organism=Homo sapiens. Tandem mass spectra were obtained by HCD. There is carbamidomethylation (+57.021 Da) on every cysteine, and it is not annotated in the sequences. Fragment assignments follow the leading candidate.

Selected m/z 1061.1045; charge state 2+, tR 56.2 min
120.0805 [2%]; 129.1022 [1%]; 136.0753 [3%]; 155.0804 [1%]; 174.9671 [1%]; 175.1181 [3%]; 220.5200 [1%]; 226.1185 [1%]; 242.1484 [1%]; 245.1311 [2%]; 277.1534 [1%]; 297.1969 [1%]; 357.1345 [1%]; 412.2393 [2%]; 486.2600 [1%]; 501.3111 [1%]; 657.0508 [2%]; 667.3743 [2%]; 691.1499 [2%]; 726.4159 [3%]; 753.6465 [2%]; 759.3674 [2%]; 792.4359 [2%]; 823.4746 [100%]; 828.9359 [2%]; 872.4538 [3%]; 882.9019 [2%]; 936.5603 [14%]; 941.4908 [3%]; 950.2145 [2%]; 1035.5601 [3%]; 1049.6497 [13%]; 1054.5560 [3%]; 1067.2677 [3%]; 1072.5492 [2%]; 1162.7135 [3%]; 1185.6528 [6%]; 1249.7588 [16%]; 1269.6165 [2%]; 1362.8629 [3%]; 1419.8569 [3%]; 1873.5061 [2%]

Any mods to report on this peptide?
Modifications to report: none.

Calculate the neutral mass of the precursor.
2120.194 Da, obtained as 2 × (m/z − 1.00728).

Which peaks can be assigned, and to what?
y9 = 823.4746, y13 = 1249.7588, y10 = 936.5603, y11 = 1049.6497, b11 = 1185.6528, y12 = 1162.7135, y15 = 1419.8569, b8 = 872.4538, b10-H2O = 1054.5560, y1 = 175.1181, y8 = 726.4159, b7 = 759.3674, b2 = 245.1311, y5 = 501.3111, internal LQ = 242.1484, internal PGA = 226.1185, internal PG = 155.0804

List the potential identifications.
LMLQDTGISLLIPPGAVAVGR (prob. 0.99)